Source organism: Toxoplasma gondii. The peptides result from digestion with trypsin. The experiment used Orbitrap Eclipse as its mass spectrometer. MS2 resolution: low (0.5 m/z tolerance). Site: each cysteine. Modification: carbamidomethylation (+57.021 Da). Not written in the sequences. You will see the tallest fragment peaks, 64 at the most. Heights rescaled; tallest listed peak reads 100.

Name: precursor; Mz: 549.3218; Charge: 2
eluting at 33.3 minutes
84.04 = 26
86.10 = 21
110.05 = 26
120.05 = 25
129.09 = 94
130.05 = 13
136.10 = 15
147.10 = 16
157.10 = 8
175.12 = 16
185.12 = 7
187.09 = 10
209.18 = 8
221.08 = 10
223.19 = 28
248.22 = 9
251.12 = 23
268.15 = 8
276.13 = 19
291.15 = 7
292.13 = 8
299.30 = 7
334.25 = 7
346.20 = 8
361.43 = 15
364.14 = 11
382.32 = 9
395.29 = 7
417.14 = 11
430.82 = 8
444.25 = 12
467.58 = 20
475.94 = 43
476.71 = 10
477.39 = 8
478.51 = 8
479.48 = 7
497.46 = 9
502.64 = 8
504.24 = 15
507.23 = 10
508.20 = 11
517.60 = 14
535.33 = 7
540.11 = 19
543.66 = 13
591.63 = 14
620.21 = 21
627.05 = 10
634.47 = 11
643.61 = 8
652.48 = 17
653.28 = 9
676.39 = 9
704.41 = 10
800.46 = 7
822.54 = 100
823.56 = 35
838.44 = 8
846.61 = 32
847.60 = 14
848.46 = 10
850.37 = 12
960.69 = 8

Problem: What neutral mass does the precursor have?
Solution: The calculation (m/z − 1.00728) × 2 returns 1096.629 Da.

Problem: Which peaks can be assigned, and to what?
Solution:
147.10 → y(1)
361.43 → y(3)
652.48 → y(5)
822.54 → y(7)
475.94 → y(8)²⁺
276.13 → b(2)
850.37 → b(7)
129.09 → y(1)-H2O
248.22 → y(2) or a(2)
86.10 → L/I immonium
136.10 → Y immonium
823.56 → y(7) iso1

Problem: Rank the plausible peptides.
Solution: FKGLYQITK
Assignment confidence: 0.95
Other candidates: none in contention

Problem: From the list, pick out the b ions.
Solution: b2 and b7.